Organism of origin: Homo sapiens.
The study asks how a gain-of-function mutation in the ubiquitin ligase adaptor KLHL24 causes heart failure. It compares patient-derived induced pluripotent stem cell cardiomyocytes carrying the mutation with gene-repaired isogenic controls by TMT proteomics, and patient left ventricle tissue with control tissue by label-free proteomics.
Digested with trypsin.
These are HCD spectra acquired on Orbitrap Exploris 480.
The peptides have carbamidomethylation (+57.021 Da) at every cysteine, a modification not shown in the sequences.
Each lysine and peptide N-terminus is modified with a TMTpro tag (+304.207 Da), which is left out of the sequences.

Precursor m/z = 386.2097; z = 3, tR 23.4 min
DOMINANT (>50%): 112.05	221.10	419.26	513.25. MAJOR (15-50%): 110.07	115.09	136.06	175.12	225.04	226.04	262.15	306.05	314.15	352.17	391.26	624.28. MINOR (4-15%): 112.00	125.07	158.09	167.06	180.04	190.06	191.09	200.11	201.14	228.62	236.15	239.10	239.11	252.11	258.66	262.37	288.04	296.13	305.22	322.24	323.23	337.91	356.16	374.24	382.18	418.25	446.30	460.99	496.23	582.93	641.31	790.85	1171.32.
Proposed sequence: NPQGGHSR, confident, 99%
Molecular formula: C41[13C]7H78N16[15N]2O15 | Error: +0.3 ppm | Matched intensity: 39% | Cleavages seen: 7 of 7 | Species: Homo sapiens | Measured neutral mass: 1155.607 Da
Peak labels: [(110.07, "immonium H"), (158.09, "y1-NH3"), (175.12, "y1"), (200.11, "y3²⁺"), (228.62, "y4²⁺"), (252.11, "internal GGH"), (262.15, "y2"), (305.22, "intact tag"), (382.18, "y3-NH3"), (391.26, "a1"), (419.26, "b1"), (496.23, "y5-NH3"), (513.25, "y5"), (624.28, "y6-NH3"), (641.31, "y6")]